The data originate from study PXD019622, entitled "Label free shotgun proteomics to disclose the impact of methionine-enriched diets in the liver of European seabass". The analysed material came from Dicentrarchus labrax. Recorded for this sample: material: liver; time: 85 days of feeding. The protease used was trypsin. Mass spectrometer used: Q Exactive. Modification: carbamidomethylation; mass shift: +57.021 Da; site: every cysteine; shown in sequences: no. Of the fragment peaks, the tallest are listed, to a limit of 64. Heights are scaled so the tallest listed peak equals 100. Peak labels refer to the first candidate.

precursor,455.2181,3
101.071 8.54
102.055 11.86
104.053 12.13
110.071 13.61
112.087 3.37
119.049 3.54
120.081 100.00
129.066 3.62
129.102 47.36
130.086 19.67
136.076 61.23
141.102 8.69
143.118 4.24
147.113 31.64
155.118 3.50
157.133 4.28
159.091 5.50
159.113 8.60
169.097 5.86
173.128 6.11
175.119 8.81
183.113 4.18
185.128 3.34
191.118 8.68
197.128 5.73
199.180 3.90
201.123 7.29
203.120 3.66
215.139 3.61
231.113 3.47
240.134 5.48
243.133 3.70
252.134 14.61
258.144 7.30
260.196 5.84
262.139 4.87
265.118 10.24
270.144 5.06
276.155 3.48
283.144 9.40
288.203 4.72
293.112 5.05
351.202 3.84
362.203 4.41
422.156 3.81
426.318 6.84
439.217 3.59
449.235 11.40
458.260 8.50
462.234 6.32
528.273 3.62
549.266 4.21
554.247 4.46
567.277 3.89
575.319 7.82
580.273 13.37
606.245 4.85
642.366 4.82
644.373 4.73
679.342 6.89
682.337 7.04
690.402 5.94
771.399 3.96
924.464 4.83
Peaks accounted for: imm F (120.081), imm Y (136.076), y1-H2O (129.102), y1 (147.113), y1-NH3 (130.086), imm E (102.055), int. YE-CO (265.118), a2 (283.144), y2-H2O (258.144), y5 (682.337), int. YE (293.112), y7 (924.464), y4 (554.247), int. YEE (422.156), int. EI (243.133), int. EI-CO (215.139), y3 (439.217), y2 (276.155)
Sequence: FYEEIKDYEK (almost certain, 99%)
Elemental formula: C64H90N12O21; Theoretical neutral mass: 1362.6343 Da; Cleavages seen: 6 of 9; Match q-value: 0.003; Neutral mass: 1362.632 Da; Order not shown by the fragments: F1-E3, E4-I5